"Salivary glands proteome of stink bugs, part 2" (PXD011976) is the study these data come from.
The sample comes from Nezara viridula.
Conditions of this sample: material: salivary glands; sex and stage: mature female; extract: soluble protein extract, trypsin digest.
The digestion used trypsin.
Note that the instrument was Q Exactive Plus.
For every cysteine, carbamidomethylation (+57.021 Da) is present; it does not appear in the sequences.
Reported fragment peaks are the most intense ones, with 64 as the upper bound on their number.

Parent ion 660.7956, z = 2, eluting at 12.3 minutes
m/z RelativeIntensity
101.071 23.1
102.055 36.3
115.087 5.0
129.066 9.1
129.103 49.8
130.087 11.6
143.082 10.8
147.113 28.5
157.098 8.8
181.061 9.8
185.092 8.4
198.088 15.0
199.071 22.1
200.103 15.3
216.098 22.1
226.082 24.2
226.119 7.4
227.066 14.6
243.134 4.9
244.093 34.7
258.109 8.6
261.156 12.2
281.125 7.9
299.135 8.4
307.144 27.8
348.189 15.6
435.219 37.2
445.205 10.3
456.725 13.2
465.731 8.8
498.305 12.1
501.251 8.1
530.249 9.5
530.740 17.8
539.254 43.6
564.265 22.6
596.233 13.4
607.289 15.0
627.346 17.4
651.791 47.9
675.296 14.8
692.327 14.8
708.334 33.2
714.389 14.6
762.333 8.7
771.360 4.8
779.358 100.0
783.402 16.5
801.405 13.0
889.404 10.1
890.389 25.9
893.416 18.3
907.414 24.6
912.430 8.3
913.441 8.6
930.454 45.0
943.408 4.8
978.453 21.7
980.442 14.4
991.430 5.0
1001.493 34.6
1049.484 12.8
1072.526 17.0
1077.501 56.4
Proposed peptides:
1. QDPSNATSNVCK, firm
Mods: only the fixed ones | Formula: C51H85N17O22S | Share of listed intensity explained: 43% | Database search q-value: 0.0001 | Protein: BAT2 N-terminal domain-containing protein (NEZAVI_LOCUS11215, A0A9P0MTV6) | Species: Nezara viridula | Precursor neutral mass: 1319.577 Da | Order not shown by the fragments: Q1-D2, N5-A6, S8-V10
Marked peaks: 101.071: a1; 129.103: y1-H2O; 130.087: y1-NH3; 147.113: y1; 157.098: int. PS-CO; 185.092: int. PS; 216.098: a2; 226.082: b2-H2O; 227.066: b2-NH3; 244.093: b2; 281.125: int. PSN-H2O; 299.135: int. PSN; 307.144: y2; 530.249: y10-H2O++; 530.740: y10-NH3++; 539.254: y10++; 596.233: b6-NH3; 607.289: y5; 651.791: parent-H2O++; 708.334: y6; 893.416: y8; 980.442: y9; 1077.501: y10